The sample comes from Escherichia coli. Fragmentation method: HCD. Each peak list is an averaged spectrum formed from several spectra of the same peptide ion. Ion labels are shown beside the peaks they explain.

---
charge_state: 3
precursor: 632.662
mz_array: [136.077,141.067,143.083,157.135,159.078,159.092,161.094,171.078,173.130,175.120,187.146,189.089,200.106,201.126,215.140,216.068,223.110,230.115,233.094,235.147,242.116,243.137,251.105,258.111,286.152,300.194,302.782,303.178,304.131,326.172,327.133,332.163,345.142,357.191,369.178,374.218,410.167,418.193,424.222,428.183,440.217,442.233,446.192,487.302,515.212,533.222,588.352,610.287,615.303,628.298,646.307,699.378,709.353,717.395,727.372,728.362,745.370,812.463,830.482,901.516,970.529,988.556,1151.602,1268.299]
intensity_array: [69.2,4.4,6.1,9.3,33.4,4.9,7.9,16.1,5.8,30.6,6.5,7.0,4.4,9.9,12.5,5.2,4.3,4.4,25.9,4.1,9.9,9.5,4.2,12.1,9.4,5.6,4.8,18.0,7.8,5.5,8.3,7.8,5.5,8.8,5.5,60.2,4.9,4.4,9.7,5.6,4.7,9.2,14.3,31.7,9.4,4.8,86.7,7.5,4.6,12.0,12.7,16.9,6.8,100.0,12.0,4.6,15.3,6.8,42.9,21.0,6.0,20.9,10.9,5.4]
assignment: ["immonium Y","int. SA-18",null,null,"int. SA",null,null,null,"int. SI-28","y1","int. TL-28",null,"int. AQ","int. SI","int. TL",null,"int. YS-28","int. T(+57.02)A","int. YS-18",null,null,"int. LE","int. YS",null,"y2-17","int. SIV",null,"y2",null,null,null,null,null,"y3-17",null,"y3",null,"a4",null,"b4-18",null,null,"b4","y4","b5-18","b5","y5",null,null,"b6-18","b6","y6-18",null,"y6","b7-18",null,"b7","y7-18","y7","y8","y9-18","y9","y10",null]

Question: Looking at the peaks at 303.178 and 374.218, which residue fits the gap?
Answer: The spacing of 71.040 matches alanine (A), whose residue mass is 71.037.

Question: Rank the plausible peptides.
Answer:
1. ST(+57.02)AESIVYSALETLAQR (prob. 98%)

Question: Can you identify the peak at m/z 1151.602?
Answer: The peak at m/z 1151.602 is y10: the last 10 residues (YSALETLAQR), charge 1+.

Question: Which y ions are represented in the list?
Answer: y1, y2, y3, y4, y5, y6, y7, y8, y9 and y10.

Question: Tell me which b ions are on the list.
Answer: b4, b5, b6 and b7.